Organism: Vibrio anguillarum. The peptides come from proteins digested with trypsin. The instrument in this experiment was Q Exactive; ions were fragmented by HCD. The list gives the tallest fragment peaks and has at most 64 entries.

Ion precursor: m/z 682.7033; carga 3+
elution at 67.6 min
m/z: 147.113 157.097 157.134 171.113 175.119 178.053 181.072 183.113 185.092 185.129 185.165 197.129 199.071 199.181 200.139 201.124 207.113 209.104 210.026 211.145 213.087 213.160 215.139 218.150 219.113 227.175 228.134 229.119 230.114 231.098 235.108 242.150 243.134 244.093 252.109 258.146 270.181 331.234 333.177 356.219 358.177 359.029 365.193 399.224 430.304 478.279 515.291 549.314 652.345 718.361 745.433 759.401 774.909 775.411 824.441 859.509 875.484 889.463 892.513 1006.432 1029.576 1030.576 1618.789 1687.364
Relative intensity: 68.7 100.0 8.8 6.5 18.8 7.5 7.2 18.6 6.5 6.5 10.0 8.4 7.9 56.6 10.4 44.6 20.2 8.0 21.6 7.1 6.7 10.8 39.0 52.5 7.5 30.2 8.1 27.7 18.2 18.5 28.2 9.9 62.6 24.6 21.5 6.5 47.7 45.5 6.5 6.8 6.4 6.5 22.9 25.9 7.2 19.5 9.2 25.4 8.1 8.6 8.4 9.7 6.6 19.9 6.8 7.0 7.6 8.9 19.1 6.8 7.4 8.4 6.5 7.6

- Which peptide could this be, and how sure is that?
  (+43.01)-LLEVLDQYHADYLVLAK
Assignment confidence: good, 90%

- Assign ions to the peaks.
  147.113	y1
157.097	b1
200.139	y2-H2O
201.124	y2-NH3
218.150	y2
270.181	b2
331.234	y3
399.224	b3
430.304	y4
515.291	y9^2
718.361	y12^2
774.909	y13^2
824.441	y14^2
875.484	y8-NH3
892.513	y8
1029.576	y9
1030.576	y9 13C